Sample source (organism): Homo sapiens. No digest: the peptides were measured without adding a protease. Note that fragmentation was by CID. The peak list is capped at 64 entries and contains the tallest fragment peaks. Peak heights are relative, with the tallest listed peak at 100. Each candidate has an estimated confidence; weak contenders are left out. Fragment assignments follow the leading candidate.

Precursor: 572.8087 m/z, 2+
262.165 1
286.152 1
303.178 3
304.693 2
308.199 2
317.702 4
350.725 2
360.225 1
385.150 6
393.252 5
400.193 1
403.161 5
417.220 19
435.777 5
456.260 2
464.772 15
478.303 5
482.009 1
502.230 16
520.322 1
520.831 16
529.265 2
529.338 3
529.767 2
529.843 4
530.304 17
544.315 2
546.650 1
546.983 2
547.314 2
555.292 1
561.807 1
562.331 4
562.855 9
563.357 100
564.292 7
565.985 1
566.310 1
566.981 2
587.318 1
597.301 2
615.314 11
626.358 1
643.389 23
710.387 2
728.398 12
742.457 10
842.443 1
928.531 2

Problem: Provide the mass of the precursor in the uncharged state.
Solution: 1143.603 Da; that is (m/z − 1.00728) times 2.

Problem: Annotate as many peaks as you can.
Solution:
mz,ion
286.152,y2-NH3
303.178,y2
385.150,b3-H2O
400.193,y3-NH3
403.161,b3
417.220,y3
456.260,y7-NH3^2+
464.772,y7^2+
502.230,b4
530.304,y4
564.292,parent-NH3^2+
587.318,a5
597.301,b5-H2O
615.314,b5
626.358,y5-NH3
643.389,y5
710.387,b6-H2O
728.398,b6
742.457,y6
842.443,b7
928.531,y7

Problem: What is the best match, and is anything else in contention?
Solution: DTWVLLNQR (confident)

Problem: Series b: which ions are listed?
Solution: b3, b4, b5, b6 and b7.